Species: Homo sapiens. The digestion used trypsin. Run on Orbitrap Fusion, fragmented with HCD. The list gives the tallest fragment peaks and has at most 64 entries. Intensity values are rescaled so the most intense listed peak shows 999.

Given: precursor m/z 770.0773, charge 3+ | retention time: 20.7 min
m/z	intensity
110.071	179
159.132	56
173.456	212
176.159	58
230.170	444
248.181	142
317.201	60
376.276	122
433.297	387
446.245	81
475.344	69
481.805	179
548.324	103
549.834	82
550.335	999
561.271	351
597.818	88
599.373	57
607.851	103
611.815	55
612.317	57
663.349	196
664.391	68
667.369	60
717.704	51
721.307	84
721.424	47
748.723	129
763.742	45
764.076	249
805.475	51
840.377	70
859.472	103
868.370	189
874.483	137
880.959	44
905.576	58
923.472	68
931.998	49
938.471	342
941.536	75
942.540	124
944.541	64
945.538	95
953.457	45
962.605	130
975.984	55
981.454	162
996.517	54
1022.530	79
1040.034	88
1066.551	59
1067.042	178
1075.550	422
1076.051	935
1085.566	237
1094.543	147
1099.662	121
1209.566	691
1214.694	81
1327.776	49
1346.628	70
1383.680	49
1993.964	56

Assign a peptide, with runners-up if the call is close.
(+229.16)-SEDC(+57.02)FILDHGK(+229.16)DGK(+229.16)
Assignment confidence: 99%
Lower-ranked matches: none

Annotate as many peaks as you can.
{"H immonium": 110.071, "tag ion": 230.170, "b(1)": 317.201, "y(1)": 376.276, "y(2)": 433.297, "b(2)": 446.245, "y(5)^2+": 481.805, "y(3)": 548.324, "y(6)^2+": 550.335, "b(3)": 561.271, "y(7)^2+": 607.851, "y(8)^2+": 664.391, "int DHGK(+229.16)": 667.369, "b(4)": 721.307, "precursor-18^3+": 764.076, "a(5)": 840.377, "b(5)": 868.370, "y(11)^2+": 874.483, "b(11)^2+": 880.959, "y(4)": 905.576, "y(12)^2+": 931.998, "b(12)^2+": 938.471, "a(6)": 953.457, "y(5)": 962.605, "b(6)": 981.454, "y(13)^2+": 996.517, "a(7)": 1066.551, "b(7)": 1094.543, "y(6)": 1099.662, "b(8)": 1209.566, "y(7)": 1214.694, "y(8)": 1327.776, "b(9)": 1346.628}

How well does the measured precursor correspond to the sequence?
Calculation gives m/z 770.0785, hence an error of -1.6 ppm.

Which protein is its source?
Gelsolin (GSN, P06396), residues 328 to 341; the same sequence is also encoded elsewhere (other genes: 1).

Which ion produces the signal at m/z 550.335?
m/z 550.335 corresponds to y(6)^2+, i.e. the last 6 residues (HGKDGK), charge 2+.